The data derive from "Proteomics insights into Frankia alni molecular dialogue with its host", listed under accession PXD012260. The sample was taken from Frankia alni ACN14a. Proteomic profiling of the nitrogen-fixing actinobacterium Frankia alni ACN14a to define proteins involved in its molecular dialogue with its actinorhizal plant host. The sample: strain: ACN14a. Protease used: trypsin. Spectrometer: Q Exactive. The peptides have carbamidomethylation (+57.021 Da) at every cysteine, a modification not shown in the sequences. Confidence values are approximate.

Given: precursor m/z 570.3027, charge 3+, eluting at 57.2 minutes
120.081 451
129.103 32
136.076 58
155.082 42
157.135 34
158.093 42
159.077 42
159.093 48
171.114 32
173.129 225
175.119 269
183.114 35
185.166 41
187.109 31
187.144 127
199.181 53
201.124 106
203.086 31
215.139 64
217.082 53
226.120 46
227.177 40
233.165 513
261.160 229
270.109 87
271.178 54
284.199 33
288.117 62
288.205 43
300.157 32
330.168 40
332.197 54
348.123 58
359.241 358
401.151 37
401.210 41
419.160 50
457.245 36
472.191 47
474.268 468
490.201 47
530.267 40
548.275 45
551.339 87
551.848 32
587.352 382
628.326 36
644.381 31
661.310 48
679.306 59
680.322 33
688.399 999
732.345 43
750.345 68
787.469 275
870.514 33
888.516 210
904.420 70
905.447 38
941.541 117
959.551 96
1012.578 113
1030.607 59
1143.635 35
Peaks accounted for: 120.08 = imm F, 158.09 = y1-NH3, 159.08 = internal AS, 173.13 = internal TV-CO, 175.12 = y1, 183.11 = internal TV-H2O, 187.14 = internal TL-CO, 201.12 = internal TV, 203.09 = internal MA, 215.14 = internal TL, 217.08 = internal SE, 233.17 = a2, 261.16 = b2, 270.11 = internal ASE-H2O, 271.18 = y2-NH3, 288.12 = internal ASE, 288.21 = y2, 300.16 = internal LDA, 330.17 = internal TLD, 332.20 = b3, 348.12 = internal SEM, 359.24 = y3, 419.16 = internal ASEM, 457.25 = y4-NH3, 474.27 = y4, 530.27 = b5-H2O, 548.28 = b5, 587.35 = y5, 679.31 = b6, 688.40 = y6, 732.35 = b7-H2O, 750.35 = b7, 787.47 = y7, 888.52 = y8, 904.42 = b9-H2O, 941.54 = y9-H2O, 959.55 = y9, 1012.58 = y10-H2O
Proposed peptide: LFASEMAATVTLDAIR
Estimated probability: 99%
Other contenders: none
Formula: C75H125N19O24S; Monoisotopic mass: 1707.8866 Da; Precursor error: -0.2 ppm; Bonds covered: 13 of 15; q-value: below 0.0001; Protein match: Acyl-CoA dehydrogenase (FRAAL3416, Q0RK98); Protein positions: 325-340; Neutral mass: 1707.886 Da; Residues the ladder does not order: L1-F2, S4-E5